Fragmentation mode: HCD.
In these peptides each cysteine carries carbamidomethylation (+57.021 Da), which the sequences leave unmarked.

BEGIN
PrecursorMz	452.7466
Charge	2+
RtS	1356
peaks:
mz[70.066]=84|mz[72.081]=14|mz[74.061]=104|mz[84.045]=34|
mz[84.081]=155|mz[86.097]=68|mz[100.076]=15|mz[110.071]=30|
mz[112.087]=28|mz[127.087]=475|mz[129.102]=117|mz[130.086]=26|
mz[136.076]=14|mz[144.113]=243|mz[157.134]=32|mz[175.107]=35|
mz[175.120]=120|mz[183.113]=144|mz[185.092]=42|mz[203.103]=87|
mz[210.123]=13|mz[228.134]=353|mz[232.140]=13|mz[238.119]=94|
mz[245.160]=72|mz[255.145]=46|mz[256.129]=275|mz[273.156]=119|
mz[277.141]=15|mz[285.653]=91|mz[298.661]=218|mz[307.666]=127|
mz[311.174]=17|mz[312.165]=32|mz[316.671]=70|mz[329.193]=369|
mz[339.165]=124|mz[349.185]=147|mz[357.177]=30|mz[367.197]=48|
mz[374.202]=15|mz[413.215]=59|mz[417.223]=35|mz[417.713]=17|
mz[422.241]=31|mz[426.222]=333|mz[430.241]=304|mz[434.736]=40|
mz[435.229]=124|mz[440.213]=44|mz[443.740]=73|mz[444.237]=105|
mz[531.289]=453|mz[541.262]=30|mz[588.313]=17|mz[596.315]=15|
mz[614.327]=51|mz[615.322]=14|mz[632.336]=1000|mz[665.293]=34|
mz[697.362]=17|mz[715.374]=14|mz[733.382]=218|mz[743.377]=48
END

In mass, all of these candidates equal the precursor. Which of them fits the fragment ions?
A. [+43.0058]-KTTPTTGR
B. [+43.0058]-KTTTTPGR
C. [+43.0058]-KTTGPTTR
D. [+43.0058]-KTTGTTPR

[+43.0058]-KTTTTPGR, labeled B.

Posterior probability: 99%
Annotated peaks: 70.066 P immonium; 74.061 T immonium; 84.081 K-NH3 immonium; 112.087 R-NH3 immonium; 144.113 a1; 175.107 internal TT-CO; 175.120 y1; 185.092 internal TT-H2O; 203.103 internal TT; 232.140 y2; 245.160 a2; 255.145 b2-H2O; 256.129 b2-NH3; 273.156 b2; 307.666 y6-H2O(2+); 312.165 y3-NH3; 316.671 y6(2+); 329.193 y3; 357.177 b3-NH3; 367.197 y7(2+); 374.202 b3; 413.215 y4-NH3; 430.241 y4; 443.740 precursor-H2O(2+); 444.237 precursor-NH3(2+); 531.289 y5; 614.327 y6-H2O; 632.336 y6; 715.374 y7-H2O; 733.382 y7